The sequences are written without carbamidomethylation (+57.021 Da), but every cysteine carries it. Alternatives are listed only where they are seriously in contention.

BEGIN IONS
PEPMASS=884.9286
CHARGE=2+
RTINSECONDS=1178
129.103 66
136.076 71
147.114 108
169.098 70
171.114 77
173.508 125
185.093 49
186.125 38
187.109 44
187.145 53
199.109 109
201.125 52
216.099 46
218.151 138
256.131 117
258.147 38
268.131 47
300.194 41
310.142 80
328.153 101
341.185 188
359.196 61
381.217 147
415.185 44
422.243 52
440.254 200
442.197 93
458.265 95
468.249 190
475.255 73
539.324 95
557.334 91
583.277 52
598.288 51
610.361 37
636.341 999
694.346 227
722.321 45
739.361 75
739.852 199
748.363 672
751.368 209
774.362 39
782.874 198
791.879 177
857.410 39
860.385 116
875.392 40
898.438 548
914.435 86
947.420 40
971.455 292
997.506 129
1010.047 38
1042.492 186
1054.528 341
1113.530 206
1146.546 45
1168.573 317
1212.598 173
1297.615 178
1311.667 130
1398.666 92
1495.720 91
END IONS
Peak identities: 147.114 = y1 +K, 218.151 = y2 +A, 381.217 = y3 +Y, 468.249 = y4 +S, 636.341 = y6 +PA, 751.368 = y7 +D, 898.438 = y8 +F, 997.506 = y9 +V, 1054.528 = y10 +G, 1168.573 = y11 +N, 1297.615 = y12 +E, 1398.666 = y13 +T, 1495.720 = y14 +P, 748.363 = y14(2+), 791.879 = y15(2+) +S, 187.109 = b2 +VS, 129.103 = y1-H2O, 201.125 = y2-NH3, 739.361 = y14-H2O(2+), 739.852 = y14-NH3(2+), 782.874 = y15-H2O(2+), 169.098 = b2-H2O, 256.131 = b3-H2O, 583.277 = b6-H2O, 171.114 = internal PT-CO, 185.093 = internal SP, 199.109 = internal PT, 310.142 = internal PTE-H2O, 328.153 = internal PTE, 415.185 = internal SPTE, 442.197 = internal PTEN, 598.288 = internal PTENGV, 136.076 = Imm-Y
ID: VSSPTENGVFDPASYAK
P(correct): 0.99
Error: +6.3 ppm
Bond coverage: 14 of 16
Source protein: Large ribosomal subunit protein eL22A (RPL22A, P05749)
Position in protein: 19-35
Species: Saccharomyces cerevisiae
Precursor neutral mass: 1767.843 Da
Specificity: one end was not made by the enzyme

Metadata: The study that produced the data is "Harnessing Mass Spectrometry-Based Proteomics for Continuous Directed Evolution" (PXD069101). The biological source of the sample is Saccharomyces cerevisiae. Experimental condition: method: nano C18 LC, Orbitrap Fusion DDA, label-free. Cleaved with trypsin. Spectra were acquired by HCD fragmentation.